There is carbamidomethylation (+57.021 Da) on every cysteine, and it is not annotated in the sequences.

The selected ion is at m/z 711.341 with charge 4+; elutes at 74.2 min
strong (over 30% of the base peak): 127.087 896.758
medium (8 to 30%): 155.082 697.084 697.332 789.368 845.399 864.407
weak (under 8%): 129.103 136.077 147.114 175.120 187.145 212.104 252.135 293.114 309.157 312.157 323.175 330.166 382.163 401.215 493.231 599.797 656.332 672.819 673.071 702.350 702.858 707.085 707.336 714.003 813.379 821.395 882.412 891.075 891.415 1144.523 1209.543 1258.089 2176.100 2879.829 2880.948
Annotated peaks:
  175.120 y1
  401.215 y3
  599.797 y11^2
  714.003 y19^3
  789.368 y21^3
  845.399 y23^3
  864.407 y24^3
  896.758 y25^3
  672.819 y25^4
  697.084 y26^4
  155.082 b2
  252.135 b3
  309.157 b4
  127.087 a2
  707.085 p-17^4
  323.175 int(PGPA)
  673.071 y25^4 iso1
  697.332 y26^4 iso1
  707.336 p-17^4 iso1
Candidate sequences: {"GPPGPAPEPEREAETEPERGAGTEPER": 0.90}
Modified residues: none | Formula: C118H184N36O46 | Explained intensity: 85% | Bond coverage: 9 of 26 | Neutral mass: 2841.335 Da | Order not fixed by the main ion series: P5-A6, P7-E8, P9-E16, P17-E24, P25-E26

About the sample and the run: Biological source: Homo sapiens. Sample details: material: cell line; strain: TYKNU. The proteins were cleaved with trypsin. Dissociation method: HCD.